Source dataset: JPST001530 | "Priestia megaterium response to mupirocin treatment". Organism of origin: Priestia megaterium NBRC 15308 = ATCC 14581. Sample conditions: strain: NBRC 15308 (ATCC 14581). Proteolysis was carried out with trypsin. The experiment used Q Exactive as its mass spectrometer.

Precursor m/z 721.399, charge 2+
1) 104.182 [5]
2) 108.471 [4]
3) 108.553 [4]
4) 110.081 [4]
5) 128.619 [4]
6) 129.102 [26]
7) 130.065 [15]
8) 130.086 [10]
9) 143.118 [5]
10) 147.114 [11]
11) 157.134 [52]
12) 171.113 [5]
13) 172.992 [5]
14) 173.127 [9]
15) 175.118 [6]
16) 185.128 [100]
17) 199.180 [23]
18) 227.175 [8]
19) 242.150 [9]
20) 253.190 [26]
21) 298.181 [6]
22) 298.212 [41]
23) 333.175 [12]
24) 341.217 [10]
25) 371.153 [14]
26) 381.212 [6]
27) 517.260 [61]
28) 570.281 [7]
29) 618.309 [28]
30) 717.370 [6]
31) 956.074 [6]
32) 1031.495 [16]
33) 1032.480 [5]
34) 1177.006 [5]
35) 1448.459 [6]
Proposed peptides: {"ALLIGEQVTPSGEK": "confident"}
Modified residues: none
Bond coverage: 8 of 13
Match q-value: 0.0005
Protein's organism: Priestia megaterium
Assignments:
1) 104.182 [5] n/a
2) 108.471 [4] n/a
3) 108.553 [4] n/a
4) 110.081 [4] n/a
5) 128.619 [4] n/a
6) 129.102 [26] y1-H2O
7) 130.065 [15] n/a
8) 130.086 [10] y1-NH3
9) 143.118 [5] int(IG-CO)
10) 147.114 [11] y1
11) 157.134 [52] a2
12) 171.113 [5] int(IG)
13) 172.992 [5] n/a
14) 173.127 [9] n/a
15) 175.118 [6] n/a
16) 185.128 [100] b2
17) 199.180 [23] int(LL-CO)
18) 227.175 [8] int(LL)
19) 242.150 [9] n/a
20) 253.190 [26] n/a
21) 298.181 [6] n/a
22) 298.212 [41] b3
23) 333.175 [12] y3
24) 341.217 [10] n/a
25) 371.153 [14] int(PSGE)
26) 381.212 [6] n/a
27) 517.260 [61] y5
28) 570.281 [7] n/a
29) 618.309 [28] y6
30) 717.370 [6] y7
31) 956.074 [6] n/a
32) 1031.495 [16] y10
33) 1032.480 [5] n/a
34) 1177.006 [5] n/a
35) 1448.459 [6] n/a